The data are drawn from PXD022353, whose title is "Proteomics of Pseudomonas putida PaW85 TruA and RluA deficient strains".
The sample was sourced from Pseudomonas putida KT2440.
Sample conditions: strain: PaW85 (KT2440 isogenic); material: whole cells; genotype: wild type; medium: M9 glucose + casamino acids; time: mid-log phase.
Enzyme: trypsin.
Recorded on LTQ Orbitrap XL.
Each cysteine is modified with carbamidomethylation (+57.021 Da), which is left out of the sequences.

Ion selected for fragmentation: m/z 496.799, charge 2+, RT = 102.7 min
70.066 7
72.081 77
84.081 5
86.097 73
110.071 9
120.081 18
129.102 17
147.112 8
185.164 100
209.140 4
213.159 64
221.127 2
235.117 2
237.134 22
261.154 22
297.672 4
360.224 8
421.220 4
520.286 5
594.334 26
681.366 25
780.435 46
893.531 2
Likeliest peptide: VLVSPHVNK
ID confidence: firm
Elemental formula: C45H77N13O12
Theoretical neutral mass: 991.5815 Da
Share of listed intensity explained: 95%
From protein: Small ribosomal subunit protein uS10 (rpsJ, Q88QN6)
Location: 51-59
Measured neutral mass: 991.583 Da
Residues whose order the peaks leave open: V1-L2, P5-H6
Marked peaks: imm P (70.066) | imm V (72.081) | imm K-NH3 (84.081) | imm L/I (86.097) | imm H (110.071) | y1-H2O (129.102) | y1 (147.112) | a2 (185.164) | int. HV-CO (209.140) | b2 (213.159) | int. PH (235.117) | int. HV (237.134) | y2 (261.154) | y5^2 (297.672) | y3 (360.224) | int. VSPH (421.220) | y5 (594.334) | y6 (681.366) | y7 (780.435)